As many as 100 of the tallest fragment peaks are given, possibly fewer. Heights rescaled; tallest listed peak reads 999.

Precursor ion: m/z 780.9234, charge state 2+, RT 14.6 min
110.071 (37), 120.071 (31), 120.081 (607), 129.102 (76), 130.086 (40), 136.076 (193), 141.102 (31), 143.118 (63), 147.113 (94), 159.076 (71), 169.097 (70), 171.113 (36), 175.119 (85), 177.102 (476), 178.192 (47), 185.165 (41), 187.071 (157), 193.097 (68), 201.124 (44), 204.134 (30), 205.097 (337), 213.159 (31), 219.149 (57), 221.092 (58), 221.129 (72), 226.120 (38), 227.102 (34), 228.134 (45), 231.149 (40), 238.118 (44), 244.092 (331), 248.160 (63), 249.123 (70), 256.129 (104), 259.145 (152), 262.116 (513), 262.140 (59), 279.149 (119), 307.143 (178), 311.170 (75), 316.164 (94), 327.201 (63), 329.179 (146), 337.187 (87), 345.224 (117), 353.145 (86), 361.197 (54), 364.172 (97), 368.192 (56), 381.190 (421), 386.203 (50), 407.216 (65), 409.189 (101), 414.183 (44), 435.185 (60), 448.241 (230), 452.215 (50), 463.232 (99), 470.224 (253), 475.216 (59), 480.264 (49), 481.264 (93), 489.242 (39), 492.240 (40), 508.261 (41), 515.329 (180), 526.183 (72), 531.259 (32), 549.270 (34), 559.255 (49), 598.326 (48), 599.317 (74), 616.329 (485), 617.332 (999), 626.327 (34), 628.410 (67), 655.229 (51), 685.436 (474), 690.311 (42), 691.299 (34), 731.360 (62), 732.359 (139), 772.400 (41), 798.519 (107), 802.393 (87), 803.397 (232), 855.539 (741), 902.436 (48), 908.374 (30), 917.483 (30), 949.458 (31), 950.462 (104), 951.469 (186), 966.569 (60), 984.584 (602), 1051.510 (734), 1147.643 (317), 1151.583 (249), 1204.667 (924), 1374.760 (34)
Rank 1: GEGLGYEGLGLGIGLR
Probability correct: 0.99
Other contenders: none found
Molecular formula: C69H113N19O22; Error: +1.0 ppm; Matched intensity: 31%; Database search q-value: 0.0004; Observed mass: 1559.832 Da
Assigned peaks: immonium Y at 136.08 | a2+ at 159.08 | y1+ at 175.12 | b2+ at 187.07 | internal GLG at 228.13 | b3+ at 244.09 | y3+ at 345.22 | y5+ at 515.33 | b6-H2O+ at 559.26 | y6+ at 628.41 | y7+ at 685.44 | y8+ at 798.52 | y9+ at 855.54 | y10-H2O+ at 966.57 | y10+ at 984.58 | y11+ at 1147.64 | y12+ at 1204.67 | y14+ at 1374.76

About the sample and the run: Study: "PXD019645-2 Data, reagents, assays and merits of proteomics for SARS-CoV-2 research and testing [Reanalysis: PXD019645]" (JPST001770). Digestion: trypsin. Measurements were performed with Orbitrap Fusion Lumos as the instrument.